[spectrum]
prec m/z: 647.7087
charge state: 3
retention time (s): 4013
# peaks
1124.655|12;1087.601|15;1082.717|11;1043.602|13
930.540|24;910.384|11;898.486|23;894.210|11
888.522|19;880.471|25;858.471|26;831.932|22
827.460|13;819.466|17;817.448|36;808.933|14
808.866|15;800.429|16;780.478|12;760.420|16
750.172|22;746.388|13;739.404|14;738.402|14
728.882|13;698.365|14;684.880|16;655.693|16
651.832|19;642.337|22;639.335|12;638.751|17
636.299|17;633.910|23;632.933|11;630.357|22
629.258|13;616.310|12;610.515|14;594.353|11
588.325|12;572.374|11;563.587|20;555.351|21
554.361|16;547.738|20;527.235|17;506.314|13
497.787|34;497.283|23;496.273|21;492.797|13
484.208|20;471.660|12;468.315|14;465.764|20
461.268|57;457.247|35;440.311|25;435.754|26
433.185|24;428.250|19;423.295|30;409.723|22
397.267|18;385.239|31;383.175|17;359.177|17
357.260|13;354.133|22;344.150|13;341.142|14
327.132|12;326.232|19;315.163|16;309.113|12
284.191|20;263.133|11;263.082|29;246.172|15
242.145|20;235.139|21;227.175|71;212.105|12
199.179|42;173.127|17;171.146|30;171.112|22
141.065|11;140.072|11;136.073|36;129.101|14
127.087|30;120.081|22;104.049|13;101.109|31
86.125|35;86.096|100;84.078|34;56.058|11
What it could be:
1) LLVAASQAGSLIGK[Carbamyl]QGGTVK [very weak]
Observed mass: 1940.104 Da
Marked peaks:
86.10  Imm-L/I
129.10  y1-H2O
199.18  a2
227.18  b2
315.16  internal GGTV
457.25  y9-NH3²⁺
461.27  y5
465.76  y9²⁺
468.32  b5
555.35  b6
684.88  y14-H2O²⁺
728.88  y15-NH3²⁺
760.42  y7
800.43  y8-NH3
817.45  y8
880.47  b10-H2O
898.49  b10
930.54  y9
1043.60  y10
1124.66  b12

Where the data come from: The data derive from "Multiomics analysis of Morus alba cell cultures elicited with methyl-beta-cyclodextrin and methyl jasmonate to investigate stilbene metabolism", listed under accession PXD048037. The sample was sourced from Morus alba. Recorded for this sample: material: suspension culture cells; extract: total protein, phenol extraction, tryptic digest. The proteins had been digested by trypsin. Mass spectrometer 6550 iFunnel Q-TOF LC/MS, fragmentation CID.